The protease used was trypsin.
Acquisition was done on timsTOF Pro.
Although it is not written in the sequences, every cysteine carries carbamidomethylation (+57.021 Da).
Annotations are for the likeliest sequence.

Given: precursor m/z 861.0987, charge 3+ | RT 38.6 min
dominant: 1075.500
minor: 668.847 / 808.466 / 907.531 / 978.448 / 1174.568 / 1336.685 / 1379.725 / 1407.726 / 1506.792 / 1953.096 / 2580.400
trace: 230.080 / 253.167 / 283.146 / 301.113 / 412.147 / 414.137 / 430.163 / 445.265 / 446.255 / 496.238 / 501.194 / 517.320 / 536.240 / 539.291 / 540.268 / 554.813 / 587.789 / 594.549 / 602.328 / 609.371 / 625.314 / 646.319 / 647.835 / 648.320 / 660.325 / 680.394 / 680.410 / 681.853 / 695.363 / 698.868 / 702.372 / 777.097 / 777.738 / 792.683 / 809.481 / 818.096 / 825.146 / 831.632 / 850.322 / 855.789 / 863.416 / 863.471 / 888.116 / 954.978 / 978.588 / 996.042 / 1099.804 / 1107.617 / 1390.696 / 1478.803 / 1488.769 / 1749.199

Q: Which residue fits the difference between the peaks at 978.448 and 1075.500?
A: The spacing of 97.052 matches proline (P), whose residue mass is 97.053.

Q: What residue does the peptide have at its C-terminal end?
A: K, that is, lysine.

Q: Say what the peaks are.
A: 1075.500 is y9, 1407.726 is b13, 1336.685 is b12, 1506.792 is b14, 907.531 is b8, 668.847 is b12²⁺, 1174.568 is y10, 808.466 is b7, 1379.725 is a13, 978.448 is y8, 1390.696 is b13-NH3, 1478.803 is a14, 1488.769 is b14-H2O, 695.363 is b13-H2O²⁺, 1107.617 is b10, 587.789 is y10²⁺, 301.113 is int(NDA), 230.080 is int(ND), 540.268 is int(PDDVI), 680.410 is b6, 536.240 is y4, 863.416 is y7, 602.328 is b11-H2O²⁺, 609.371 is b5, 445.265 is b8-H2O²⁺, 253.167 is b2-NH3

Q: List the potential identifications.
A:
1. LRPIEAQVAENDAVPDDVIEEMK - 95%

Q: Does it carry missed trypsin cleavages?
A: No site was missed.

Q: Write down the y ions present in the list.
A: y4, y7, y8, y9 and y10.

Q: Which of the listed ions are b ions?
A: b5, b6, b7, b8, b10, b12, b13 and b14.